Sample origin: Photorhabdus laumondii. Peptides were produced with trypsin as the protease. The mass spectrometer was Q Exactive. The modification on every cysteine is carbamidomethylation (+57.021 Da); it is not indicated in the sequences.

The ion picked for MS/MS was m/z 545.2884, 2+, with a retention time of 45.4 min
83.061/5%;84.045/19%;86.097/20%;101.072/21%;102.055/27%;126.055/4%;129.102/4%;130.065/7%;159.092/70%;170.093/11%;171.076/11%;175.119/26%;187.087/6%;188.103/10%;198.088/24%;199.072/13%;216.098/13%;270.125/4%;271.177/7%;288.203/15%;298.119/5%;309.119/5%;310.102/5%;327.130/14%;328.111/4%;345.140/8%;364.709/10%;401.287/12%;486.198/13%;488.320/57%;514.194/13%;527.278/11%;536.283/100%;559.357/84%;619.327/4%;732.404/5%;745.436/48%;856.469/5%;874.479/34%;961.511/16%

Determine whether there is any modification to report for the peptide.
No reportable modification.

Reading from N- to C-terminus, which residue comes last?
The residue is arginine (R).

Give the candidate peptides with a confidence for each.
{"QSEWASILR": "99%"}

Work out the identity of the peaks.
{"84.045": "imm. E-H2O", "86.097": "imm. L/I", "101.072": "a1", "102.055": "imm. E", "159.092": "imm. W", "175.119": "y1", "188.103": "a2", "198.088": "b2-H2O", "199.072": "b2-NH3", "216.098": "b2", "271.177": "y2-NH3", "288.203": "y2", "327.130": "b3-H2O", "328.111": "b3-NH3", "345.140": "b3", "364.709": "y6-NH3++", "401.287": "y3", "488.320": "y4", "514.194": "b4-NH3", "536.283": "prec-H2O++", "559.357": "y5", "745.436": "y6", "856.469": "y7-H2O", "874.479": "y7", "961.511": "y8"}

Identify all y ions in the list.
y1, y2, y3, y4, y5, y6, y7 and y8.

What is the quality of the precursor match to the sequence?
The m/z should be 545.2880 in theory, so the error is +0.7 ppm.

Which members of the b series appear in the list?
b2 and b3.

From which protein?
Phospholipid-binding protein MlaC (mlaC, A0A6L9JIJ1), residues 176 to 184.